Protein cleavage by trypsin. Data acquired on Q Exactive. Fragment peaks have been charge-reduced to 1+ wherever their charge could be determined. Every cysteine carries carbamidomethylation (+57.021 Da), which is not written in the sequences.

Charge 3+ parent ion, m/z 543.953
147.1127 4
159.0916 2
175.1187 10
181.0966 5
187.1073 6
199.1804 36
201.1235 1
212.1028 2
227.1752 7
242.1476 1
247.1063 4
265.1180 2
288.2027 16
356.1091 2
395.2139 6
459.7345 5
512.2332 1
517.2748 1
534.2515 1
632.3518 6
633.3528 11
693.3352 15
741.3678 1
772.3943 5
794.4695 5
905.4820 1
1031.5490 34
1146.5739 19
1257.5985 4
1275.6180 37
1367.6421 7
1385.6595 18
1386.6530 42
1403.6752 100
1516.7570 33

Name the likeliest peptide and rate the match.
LLQEDLESERELR (0.99)

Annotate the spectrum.
175.1187 (y(1)), 199.1804 (a(2)), 227.1752 (b(2)), 242.1476 (int. LQ), 288.2027 (y(2)), 395.2139 (y(6)++), 459.7345 (y(7)++), 693.3352 (y(11)-H2O++), 772.3943 (y(6)-NH3), 1031.5490 (y(8)), 1146.5739 (y(9)), 1257.5985 (y(10)-H2O), 1275.6180 (y(10)), 1385.6595 (y(11)-H2O), 1386.6530 (y(11)-NH3), 1403.6752 (y(11)), 1516.7570 (y(12))

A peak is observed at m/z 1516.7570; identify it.
The ion y(12) accounts for m/z 1516.7570: the last 12 residues (LQEDLESERELR), charge 1+.

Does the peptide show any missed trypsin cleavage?
n = 1; after R10.

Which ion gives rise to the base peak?
The ion y(11) accounts for m/z 1403.6752: the last 11 residues (QEDLESERELR), charge 1+.

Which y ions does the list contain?
y1, y2, y6, y7, y8, y9, y10, y11 and y12.